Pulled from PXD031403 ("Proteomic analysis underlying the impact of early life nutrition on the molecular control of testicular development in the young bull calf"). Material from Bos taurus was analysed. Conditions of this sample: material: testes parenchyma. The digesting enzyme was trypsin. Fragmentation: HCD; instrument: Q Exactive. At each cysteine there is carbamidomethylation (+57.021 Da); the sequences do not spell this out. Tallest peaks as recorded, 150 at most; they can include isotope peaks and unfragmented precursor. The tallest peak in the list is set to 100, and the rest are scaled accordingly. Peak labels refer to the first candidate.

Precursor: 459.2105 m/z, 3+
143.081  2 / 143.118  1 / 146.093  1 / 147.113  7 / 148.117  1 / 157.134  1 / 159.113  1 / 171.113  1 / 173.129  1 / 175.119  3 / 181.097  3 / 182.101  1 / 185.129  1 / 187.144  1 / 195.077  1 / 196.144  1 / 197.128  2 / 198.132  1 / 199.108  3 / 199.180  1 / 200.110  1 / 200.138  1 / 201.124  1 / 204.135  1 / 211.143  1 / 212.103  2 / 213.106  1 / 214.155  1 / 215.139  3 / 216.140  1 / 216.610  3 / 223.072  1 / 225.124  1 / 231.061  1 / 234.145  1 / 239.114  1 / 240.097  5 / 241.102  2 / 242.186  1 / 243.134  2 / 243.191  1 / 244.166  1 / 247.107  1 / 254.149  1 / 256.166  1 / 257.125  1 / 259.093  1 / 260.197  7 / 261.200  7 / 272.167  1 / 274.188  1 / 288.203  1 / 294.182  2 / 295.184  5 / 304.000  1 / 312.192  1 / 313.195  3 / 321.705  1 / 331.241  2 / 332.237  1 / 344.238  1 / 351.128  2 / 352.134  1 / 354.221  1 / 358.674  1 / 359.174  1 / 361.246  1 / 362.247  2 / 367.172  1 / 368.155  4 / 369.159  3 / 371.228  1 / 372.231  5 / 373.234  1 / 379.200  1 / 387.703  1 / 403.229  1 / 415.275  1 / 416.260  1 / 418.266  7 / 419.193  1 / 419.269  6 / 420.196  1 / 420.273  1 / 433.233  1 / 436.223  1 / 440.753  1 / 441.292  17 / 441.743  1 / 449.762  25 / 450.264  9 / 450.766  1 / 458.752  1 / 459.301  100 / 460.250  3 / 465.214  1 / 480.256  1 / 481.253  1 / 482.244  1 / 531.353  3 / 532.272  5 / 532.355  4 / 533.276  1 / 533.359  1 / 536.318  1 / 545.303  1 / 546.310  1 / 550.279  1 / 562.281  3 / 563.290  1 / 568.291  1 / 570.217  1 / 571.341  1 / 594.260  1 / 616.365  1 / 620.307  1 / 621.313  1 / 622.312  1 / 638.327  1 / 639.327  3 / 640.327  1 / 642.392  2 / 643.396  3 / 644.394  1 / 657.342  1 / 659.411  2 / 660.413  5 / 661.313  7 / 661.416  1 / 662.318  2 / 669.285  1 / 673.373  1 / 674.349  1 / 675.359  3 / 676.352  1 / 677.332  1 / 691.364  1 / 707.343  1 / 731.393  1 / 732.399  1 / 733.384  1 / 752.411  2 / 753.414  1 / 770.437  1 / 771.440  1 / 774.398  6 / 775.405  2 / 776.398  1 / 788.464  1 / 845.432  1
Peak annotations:
y1 +K: 147.11
y2 +S: 234.15
y4 +AC: 465.21
y5 +E: 594.26
y6 +L: 707.34
b2 +HT: 239.11
b5 +DTD: 570.22
b6 +V: 669.29
y1 13C: 148.12
Call: HTDTDVLEACSK (prob. 0.90)
Elemental formula: C55H90N16O23S; Theoretical neutral mass: 1374.6085 Da; Intensity explained: 4%; Cleavages seen: 7 of 11; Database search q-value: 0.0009; From protein: Cohesin subunit SA (STAG2, G3X6R3); Organism: Bos taurus; Order not fixed by the main ion series: H1-T2, D3-D5, A9-C10